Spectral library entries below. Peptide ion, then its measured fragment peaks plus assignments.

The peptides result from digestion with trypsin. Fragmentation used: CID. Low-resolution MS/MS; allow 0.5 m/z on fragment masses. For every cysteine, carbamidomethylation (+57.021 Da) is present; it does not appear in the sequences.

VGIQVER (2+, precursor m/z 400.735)
145.05 4
157.11 4
175.11 23 y1
202.08 56
203.09 4
225.18 7
226.10 5
228.13 3
242.15 8 a3
244.11 4
270.21 9 b3
274.21 33
308.23 3
314.34 4
322.83 50 y5^2
324.30 3
325.22 21
403.27 17 y3
404.37 3 y3+i
437.44 5
458.32 30
468.27 3
489.02 3
497.52 11
498.32 5
501.07 8
504.24 3
509.18 29
513.28 6 y4-H2O
514.24 6
531.27 100 y4
532.25 18 y4+i
553.28 3
557.32 8
608.27 9 b6-H2O
626.42 3
644.40 20 y5
645.47 7 y5+i
701.41 43 y6
702.41 16 y6+i
Match probability: 99%

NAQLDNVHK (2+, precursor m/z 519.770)
158.10 6 a2
186.04 8 b2
195.06 11
228.06 5
266.20 14 y2-H2O
279.18 6
280.12 6
284.26 12 y2
297.19 11 b3-NH3
314.23 32 b3
383.31 5 y3
427.38 51 y7^2 or b4
436.12 5
440.23 5
445.40 11
542.18 6 b5
594.27 20 y5-H2O
595.25 10
612.29 62 y5
613.31 15 y5+i
675.36 6
689.37 5
690.34 5
707.38 15 y6-H2O
708.40 8
725.40 100 y6
726.41 29 y6+i
738.34 6 b7-NH3
755.34 8 b7
773.36 16
774.41 10
835.51 5 y7-H2O
836.45 12 y7-NH3
844.41 22
845.40 9
853.47 42 y7
854.48 13 y7+i
875.40 5 b8-NH3
892.39 24 b8
893.44 11 b8+i
Match probability: 99%

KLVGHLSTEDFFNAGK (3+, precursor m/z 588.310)
345.36 7
365.40 8
368.38 13 b7^2
436.08 6
512.41 100
603.46 6
614.57 8 b11^2
633.96 50
648.57 8 b6
683.49 23 y12^2 or y6
684.45 10
699.56 66
704.05 10
712.15 13 y13^2
717.51 9 b7-H2O
718.50 18 b7-NH3
719.48 13
743.56 7
745.70 11
752.75 9
761.66 36 y14^2
762.47 7
768.03 32
798.46 19 y7
799.64 15
800.65 6
809.22 14 b15^2 or y15-H2O^2
818.22 63 y15^2
819.13 16
846.56 8
847.55 10
927.44 10 y8
933.50 8
946.60 13
947.63 44
948.59 75
949.59 12
1028.51 11 y9
1115.54 12 y10
1116.53 7 y10+i
Match probability: 99%

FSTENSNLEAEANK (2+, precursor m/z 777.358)
261.28 8 y2
332.32 22 y3
429.31 8
443.40 7 y4-H2O
461.34 29 y4
462.31 6 y4+i
532.32 53 y5
533.39 8 y5+i
579.39 7 b5
621.17 6
631.34 6
634.52 8
642.67 33
643.39 31 y6-H2O
644.36 7
649.29 7 b6-NH3
651.57 100 y12-H2O^2
652.43 7
694.75 7
858.46 8
859.47 7
876.48 12 b8-NH3
888.54 37 y8
889.51 16 y8+i
893.37 11 b8
970.48 6
975.57 51 y9
976.63 23 y9+i
1005.46 9 b9-NH3
1022.52 10 b9
1072.58 11 y10-NH3
1076.55 7 b10-NH3
1089.63 63 y10
1090.58 26 y10+i
1205.49 7 b11-NH3
1218.70 19 y11
1219.66 8 y11+i
1222.53 11 b11
1319.73 10 y12
1320.76 7 y12+i
Match probability: 99%